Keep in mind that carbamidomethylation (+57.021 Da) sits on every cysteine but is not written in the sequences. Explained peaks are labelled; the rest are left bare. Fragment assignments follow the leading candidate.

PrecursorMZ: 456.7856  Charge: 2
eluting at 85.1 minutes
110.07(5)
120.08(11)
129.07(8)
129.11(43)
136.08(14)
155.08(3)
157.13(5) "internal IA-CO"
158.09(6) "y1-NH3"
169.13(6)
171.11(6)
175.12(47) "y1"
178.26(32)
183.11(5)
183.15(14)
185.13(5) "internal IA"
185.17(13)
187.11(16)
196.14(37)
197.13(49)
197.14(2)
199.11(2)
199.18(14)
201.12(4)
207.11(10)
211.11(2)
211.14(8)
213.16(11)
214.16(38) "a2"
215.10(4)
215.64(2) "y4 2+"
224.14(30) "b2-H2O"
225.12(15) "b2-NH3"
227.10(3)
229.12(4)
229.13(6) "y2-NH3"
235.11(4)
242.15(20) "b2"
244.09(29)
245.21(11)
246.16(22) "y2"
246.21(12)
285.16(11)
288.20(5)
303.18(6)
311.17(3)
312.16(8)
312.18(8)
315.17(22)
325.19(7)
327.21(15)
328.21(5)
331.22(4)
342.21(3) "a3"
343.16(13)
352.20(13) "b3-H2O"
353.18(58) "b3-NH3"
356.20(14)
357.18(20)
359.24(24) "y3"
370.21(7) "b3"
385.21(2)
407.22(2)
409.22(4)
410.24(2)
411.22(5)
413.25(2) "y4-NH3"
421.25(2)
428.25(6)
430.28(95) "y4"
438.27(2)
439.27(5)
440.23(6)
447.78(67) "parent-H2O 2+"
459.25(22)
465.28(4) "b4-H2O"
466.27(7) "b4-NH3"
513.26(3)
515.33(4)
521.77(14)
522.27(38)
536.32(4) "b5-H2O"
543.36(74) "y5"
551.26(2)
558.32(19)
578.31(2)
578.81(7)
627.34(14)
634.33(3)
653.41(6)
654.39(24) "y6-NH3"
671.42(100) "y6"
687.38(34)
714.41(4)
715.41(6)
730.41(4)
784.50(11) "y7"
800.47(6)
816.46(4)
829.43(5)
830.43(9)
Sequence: QLQIALAR [99%]
PTMs: none
Precursor mass error: +1.5 ppm
Cleavages seen: 7 of 7
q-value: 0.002
From protein: tRNA uridine(34) hydroxylase (trhO, Q2K443)
Residues: 293-300
Organism: Rhizobium etli
Observed mass: 911.557 Da
Stretches of unproven order: none

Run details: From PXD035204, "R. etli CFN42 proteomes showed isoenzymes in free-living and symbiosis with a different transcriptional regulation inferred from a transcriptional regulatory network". The sample comes from Rhizobium etli CFN 42. Experimental condition: strain: CFN42; material: free-living cells; setting: free-living culture; time: 6 h growth; medium: minimal medium with ammonium chloride and succinate. The proteins were cleaved with trypsin. These are HCD spectra acquired on LTQ.